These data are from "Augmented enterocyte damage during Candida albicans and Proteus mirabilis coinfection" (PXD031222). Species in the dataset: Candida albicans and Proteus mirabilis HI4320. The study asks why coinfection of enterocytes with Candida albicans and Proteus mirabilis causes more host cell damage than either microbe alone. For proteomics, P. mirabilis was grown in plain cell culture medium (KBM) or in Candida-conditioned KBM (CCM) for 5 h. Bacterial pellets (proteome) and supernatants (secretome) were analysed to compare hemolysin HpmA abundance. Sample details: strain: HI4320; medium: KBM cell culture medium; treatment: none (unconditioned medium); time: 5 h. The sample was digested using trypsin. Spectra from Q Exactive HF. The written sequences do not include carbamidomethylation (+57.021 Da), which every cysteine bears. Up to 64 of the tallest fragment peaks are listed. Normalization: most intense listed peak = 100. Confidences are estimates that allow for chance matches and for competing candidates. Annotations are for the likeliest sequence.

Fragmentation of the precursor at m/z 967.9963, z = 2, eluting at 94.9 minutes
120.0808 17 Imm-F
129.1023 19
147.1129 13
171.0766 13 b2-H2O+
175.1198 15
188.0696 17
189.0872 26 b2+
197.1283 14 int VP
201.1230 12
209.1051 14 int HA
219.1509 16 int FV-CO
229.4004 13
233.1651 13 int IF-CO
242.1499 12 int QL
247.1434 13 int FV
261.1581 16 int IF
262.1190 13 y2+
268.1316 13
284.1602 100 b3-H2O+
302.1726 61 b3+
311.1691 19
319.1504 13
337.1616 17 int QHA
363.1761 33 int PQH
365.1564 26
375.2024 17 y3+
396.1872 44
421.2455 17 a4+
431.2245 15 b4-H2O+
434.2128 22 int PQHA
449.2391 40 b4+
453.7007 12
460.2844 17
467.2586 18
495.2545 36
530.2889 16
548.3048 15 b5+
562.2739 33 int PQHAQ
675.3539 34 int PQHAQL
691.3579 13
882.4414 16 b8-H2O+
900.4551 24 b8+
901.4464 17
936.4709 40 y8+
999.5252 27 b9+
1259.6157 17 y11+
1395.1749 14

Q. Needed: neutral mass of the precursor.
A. Computed: 1933.978 Da. Method: (m/z − 1.00728) × 2.

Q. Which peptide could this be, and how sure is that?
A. STIFVQSHVPQHAQLGW (near certain)

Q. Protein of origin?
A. Tryptophan--tRNA ligase (trpS, B4F0B6, Proteus mirabilis), residues 85 to 101.